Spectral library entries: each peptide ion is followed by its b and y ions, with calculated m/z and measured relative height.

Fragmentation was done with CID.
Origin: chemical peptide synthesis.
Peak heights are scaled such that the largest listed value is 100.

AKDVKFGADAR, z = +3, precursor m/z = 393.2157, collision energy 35
* 175.119|2 [y1]
* 200.139|11 [b2]
* 246.156|55 [y2]
* 271.668|4 [b5++]
* 315.166|37 [b3]
* 318.659|15 [y6++]
* 345.203|4 [b6++]
* 361.183|7 [y3]
* 373.713|4 [b7++]
* 382.706|14 [y7++]
* 409.232|3 [b8++]
* 414.235|6 [b4]
* 432.220|42 [y4]
* 466.745|43 [b9++]
* 489.242|100 [y5]
* 542.330|8 [b5]
* 553.801|8 [y10++]
* 636.310|12 [y6]

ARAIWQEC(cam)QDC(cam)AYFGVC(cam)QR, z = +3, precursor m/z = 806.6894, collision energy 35
* 299.183|1 [b3]
* 303.178|4 [y2]
* 383.687|5 [y6++]
* 412.267|10 [b4]
* 428.227|3 [b7++]
* 463.208|55 [y3]
* 465.219|9 [y7++]
* 500.737|3 [y8++]
* 508.243|3 [b8++]
* 562.277|22 [y4]
* 572.272|5 [b9++]
* 580.752|5 [y9++]
* 598.346|9 [b5]
* 619.298|100 [y5]
* 629.785|11 [b10++]
* 638.266|12 [y10++]
* 702.295|7 [y11++]
* 709.801|20 [b11++]
* 726.405|21 [b6]
* 745.319|46 [b12++]
* 766.366|100 [y6]
* 782.310|21 [y12++]
* 826.851|54 [b13++]
* 846.832|15 [y13++]
* 855.447|14 [b7]
* 900.385|85 [b14++]
* 910.861|16 [y14++]
* 929.430|71 [y7]
* 978.430|54 [b16++]
* 1000.467|20 [y8]
* 1003.901|14 [y15++]
* 1015.478|4 [b8]
* 1058.445|14 [b17++]
* 1060.443|3 [y16++]
* 1095.961|4 [y17++]
* 1122.475|19 [b18++]
* 1143.536|5 [b9]
* 1160.498|7 [y9]
* 1258.563|4 [b10]
* 1275.525|8 [y10]
* 1418.594|1 [b11]
* 1489.631|4 [b12]
* 1652.694|3 [b13]

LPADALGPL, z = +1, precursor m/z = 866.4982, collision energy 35
* 282.181|2 [b3]
* 286.176|5 [y3]
* 397.208|14 [b4]
* 399.260|5 [y4]
* 468.245|57 [b5]
* 470.297|15 [y5]
* 581.329|76 [b6]
* 585.324|6 [y6]
* 638.351|100 [b7]
* 656.361|6 [y7]
* 735.404|21 [b8]
* 753.414|24 [y8]

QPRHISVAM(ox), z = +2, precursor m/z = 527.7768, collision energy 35
* 166.053|2 [y1]
* 237.090|3 [y2]
* 423.191|1 [y4]
* 445.254|4 [b8++]
* 463.747|2 [y8++]
* 519.279|100 [b4]
* 818.463|1 [b7]
* 889.500|2 [b8]

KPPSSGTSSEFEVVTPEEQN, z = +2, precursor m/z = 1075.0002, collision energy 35
* 616.257|67 [y5]
* 617.783|3 [b12++]
* 655.341|2 [b7]
* 717.305|65 [y6]
* 742.373|1 [b8]
* 816.373|11 [y7]
* 829.405|2 [b9]
* 915.442|8 [y8]
* 944.944|3 [b18++]
* 958.448|6 [b10]
* 1008.973|11 [b19++]
* 1044.484|3 [y9]
* 1105.516|7 [b11]
* 1191.553|2 [y10]
* 1234.559|16 [b12]
* 1333.627|31 [b13]
* 1432.695|100 [b14]
* 1533.743|80 [b15]
* 1759.839|3 [b17]
* 1888.881|3 [b18]

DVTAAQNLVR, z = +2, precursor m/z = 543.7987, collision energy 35
* 175.119|7 [y1]
* 215.103|12 [b2]
* 274.187|20 [y2]
* 316.150|12 [b3]
* 350.709|3 [y6++]
* 386.227|1 [y7++]
* 387.187|15 [b4]
* 436.751|100 [y8++]
* 458.225|22 [b5]
* 486.285|2 [y9++]
* 501.314|21 [y4]
* 586.283|8 [b6]
* 629.373|33 [y5]
* 700.410|48 [y6]
* 771.447|27 [y7]
* 813.410|16 [b8]
* 872.495|29 [y8]
* 912.479|14 [b9]

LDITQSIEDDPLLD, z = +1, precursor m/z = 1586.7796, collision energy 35
* 457.266|2 [y4]
* 571.309|3 [b5]
* 658.341|6 [b6]
* 771.425|12 [b7]
* 816.362|5 [y7]
* 900.467|9 [b8]
* 929.446|4 [y8]
* 1015.494|19 [b9]
* 1016.478|10 [y9]
* 1130.521|78 [b10]
* 1144.537|7 [y10]
* 1227.574|4 [b11]
* 1245.584|4 [y11]
* 1340.658|31 [b12]
* 1358.669|4 [y12]
* 1453.742|100 [b13]
* 1473.696|2 [y13]

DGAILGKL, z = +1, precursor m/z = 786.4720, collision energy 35
* 244.093|26 [b3]
* 260.197|12 [y2]
* 317.218|35 [y3]
* 357.177|60 [b4]
* 430.302|54 [y4]
* 470.261|48 [b5]
* 527.282|47 [b6]
* 543.386|18 [y5]
* 614.424|6 [y6]
* 655.377|41 [b7]
* 671.445|100 [y7]